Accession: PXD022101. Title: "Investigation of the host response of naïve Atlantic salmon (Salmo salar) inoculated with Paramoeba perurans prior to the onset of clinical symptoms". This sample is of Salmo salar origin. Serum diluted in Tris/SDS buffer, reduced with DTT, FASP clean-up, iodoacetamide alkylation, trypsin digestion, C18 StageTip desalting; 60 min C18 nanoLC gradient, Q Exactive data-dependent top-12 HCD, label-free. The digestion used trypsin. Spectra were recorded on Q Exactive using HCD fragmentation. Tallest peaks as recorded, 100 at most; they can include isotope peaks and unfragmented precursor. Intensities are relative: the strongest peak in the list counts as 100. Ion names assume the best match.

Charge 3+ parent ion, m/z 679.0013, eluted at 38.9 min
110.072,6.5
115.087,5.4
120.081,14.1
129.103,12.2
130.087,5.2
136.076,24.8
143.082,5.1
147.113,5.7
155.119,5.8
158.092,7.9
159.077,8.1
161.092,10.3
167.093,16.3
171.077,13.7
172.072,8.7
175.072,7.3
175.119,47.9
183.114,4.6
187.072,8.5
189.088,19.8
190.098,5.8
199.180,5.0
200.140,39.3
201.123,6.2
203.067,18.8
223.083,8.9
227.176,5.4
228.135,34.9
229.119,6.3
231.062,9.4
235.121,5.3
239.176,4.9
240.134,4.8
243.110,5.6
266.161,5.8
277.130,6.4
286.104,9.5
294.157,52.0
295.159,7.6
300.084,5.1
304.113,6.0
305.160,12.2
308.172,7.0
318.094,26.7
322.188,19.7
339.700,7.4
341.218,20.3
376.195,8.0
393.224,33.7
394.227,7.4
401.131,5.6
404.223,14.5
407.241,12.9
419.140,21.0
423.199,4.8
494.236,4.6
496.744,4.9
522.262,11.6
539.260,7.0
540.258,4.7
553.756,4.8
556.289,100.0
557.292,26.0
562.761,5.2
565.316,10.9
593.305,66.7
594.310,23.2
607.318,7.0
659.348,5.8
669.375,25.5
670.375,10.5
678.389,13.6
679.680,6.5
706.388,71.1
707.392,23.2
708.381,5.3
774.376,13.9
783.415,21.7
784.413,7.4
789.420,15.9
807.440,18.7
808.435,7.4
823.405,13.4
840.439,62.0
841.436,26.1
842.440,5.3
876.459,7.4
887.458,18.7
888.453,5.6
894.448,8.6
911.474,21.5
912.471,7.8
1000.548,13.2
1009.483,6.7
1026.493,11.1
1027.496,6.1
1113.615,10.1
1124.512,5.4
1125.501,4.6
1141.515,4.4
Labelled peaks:
| m/z | ion |
|---|---|
| 175.12 | y1 |
| 322.19 | y2 |
| 393.22 | y3 |
| 556.29 | y4 |
| 669.38 | y5 |
| 783.42 | y6 |
| 840.44 | y7 |
| 911.47 | y8 |
| 1026.49 | y9 |
| 1141.52 | y10 |
| 294.16 | b2 |
| 407.24 | b3 |
| 522.26 | b4 |
| 593.31 | b5 |
| 706.39 | b6 |
| 807.44 | b7 |
| 404.22 | b7²⁺ |
| 1009.48 | b9 |
| 1124.51 | b10 |
| 562.76 | b10²⁺ |
| 158.09 | y1-NH3 |
| 305.16 | y2-NH3 |
| 376.20 | y3-NH3 |
| 539.26 | y4-NH3 |
| 823.41 | y7-NH3 |
| 894.45 | y8-NH3 |
| 789.42 | b7-H2O |
| 876.46 | b8-H2O |
| 553.76 | b10-H2O²⁺ |
| 129.10 | a1 |
| 266.16 | a2 |
| 159.08 | internal DA-CO |
| 161.09 | internal TS-CO |
| 171.08 | internal TS-H2O |
| 172.07 | internal GN |
| 175.07 | internal SD-CO |
| 187.07 | internal DA |
| 189.09 | internal TS |
| 200.14 | internal NI-CO |
| 201.12 | internal LD-CO |
| 203.07 | internal SD |
| 228.14 | internal NI |
| 229.12 | internal LD |
| 231.06 | internal DD |
| 243.11 | internal AGN |
| 286.10 | internal TSD-H2O |
| 300.08 | internal SDD-H2O |
| 304.11 | internal TSD |
| 318.09 | internal SDD |
| 419.14 | internal TSDD |
| 110.07 | imm H |
| 120.08 | imm F |
| 136.08 | imm Y |
| 295.16 | b2 13C |
| 394.23 | y3 13C |
| 540.26 | y4-NH3 13C |
| 557.29 | y4 13C |
| 594.31 | b5 13C |
| 670.38 | y5 13C |
| 707.39 | b6 13C |
| 784.41 | y6 13C |
| 841.44 | y7 13C |
| 842.44 | y7 13C2 |
| 912.47 | y8 13C |
| 1027.50 | y9 13C |
Candidates, best first: {"[Carbamidomethyl]-VHLDAITSDDAGNIYAFR": 0.40, "VH[Carbamidomethyl]LDAITSDDAGNIYAFR": 0.35}
Neutral mass: 2033.982 Da